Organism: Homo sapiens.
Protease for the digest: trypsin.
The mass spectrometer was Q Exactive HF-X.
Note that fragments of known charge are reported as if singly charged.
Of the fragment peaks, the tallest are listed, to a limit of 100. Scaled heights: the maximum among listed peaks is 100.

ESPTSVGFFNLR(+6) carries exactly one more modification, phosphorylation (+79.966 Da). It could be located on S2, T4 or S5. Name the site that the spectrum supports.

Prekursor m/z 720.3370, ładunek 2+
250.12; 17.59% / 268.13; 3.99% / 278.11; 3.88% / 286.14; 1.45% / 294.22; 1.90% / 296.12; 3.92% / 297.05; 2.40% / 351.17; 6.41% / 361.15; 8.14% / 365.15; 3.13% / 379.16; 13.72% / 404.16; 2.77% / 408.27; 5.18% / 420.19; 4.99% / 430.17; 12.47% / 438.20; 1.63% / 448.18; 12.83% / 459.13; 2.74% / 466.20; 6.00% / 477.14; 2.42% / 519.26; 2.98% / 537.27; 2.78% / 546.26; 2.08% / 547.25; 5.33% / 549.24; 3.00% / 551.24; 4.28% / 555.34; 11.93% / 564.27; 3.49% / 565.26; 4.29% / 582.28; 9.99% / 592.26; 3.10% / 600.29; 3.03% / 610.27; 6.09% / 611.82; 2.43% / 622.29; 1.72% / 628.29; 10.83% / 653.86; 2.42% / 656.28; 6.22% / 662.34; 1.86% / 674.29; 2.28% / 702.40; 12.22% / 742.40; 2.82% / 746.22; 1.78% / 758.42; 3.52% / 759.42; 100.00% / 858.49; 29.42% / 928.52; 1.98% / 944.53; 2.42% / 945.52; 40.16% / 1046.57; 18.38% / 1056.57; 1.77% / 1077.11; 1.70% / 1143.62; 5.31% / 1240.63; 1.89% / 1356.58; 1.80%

Modified at S2: ES(ph)PTSVGFFNLR(+6). b_2+ at 297.05, y_9+ at 1046.57 and y_10+ at 1143.62 can be explained by S2 but not by T4. Modification at S2 explains y_8+ at 945.52, y_9+ at 1046.57 and y_10+ at 1143.62; modification at S5 does not.

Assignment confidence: high, 99%
Explained peaks:
268.13	internal PTS-H2O
286.14	internal PTS
294.22	y_2+
296.12	b_3-H3PO4+
297.05	b_2+
408.27	y_3+
477.14	b_4-H2O+
555.34	y_4+
702.40	y_5+
742.40	y_6-NH3+
759.42	y_6+
858.49	y_7+
945.52	y_8+
1046.57	y_9+
1143.62	y_10+